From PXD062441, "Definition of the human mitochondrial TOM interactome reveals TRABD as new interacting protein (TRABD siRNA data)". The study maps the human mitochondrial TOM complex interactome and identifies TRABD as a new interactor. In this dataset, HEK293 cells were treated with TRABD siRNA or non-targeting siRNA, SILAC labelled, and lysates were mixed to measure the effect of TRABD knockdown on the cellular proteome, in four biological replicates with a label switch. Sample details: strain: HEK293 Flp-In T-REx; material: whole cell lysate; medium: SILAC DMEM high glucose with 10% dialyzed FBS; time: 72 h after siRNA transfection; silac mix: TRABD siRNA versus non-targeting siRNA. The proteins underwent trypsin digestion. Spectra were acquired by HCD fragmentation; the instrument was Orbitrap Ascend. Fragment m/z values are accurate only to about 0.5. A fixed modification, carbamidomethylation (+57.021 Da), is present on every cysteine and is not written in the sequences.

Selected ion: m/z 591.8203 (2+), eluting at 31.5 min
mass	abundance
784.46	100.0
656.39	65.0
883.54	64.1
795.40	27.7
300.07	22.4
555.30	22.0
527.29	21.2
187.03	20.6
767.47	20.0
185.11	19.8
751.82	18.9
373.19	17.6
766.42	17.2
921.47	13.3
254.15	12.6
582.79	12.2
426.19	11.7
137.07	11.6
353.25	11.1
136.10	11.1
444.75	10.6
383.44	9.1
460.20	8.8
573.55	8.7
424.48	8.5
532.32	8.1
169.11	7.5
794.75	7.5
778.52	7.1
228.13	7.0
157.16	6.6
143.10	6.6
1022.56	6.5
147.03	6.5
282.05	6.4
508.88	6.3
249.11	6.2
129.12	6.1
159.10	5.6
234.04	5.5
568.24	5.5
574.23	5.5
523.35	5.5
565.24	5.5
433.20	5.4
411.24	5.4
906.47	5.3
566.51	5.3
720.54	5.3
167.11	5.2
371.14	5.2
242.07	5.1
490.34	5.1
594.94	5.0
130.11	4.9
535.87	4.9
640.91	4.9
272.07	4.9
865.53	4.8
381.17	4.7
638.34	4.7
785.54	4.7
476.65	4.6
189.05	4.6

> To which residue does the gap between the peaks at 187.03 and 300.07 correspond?
The interval measures 113.04 and matches leucine or isoleucine (L/I), residue mass 113.08.

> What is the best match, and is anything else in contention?
EGIVQTEQIR(+10.01), confident, 99%

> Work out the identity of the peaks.
a2: 159.10
y1-H2O: 167.11
b2-H2O: 169.11
y1: 185.11
b2: 187.03
a3: 272.07
b3-H2O: 282.05
b3: 300.07
a4: 371.14
b4-H2O: 381.17
y3: 426.19
b5: 527.29
y4: 555.30
prec-H2O++: 582.79
y5-H2O: 638.34
y5: 656.39
y6-H2O: 766.42
y6-NH3: 767.47
y6: 784.46
y6 isotope: 785.54
y7-H2O: 865.53
y7: 883.54

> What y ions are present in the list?
y1, y3, y4, y5, y6 and y7.

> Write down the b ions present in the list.
b2, b3 and b5.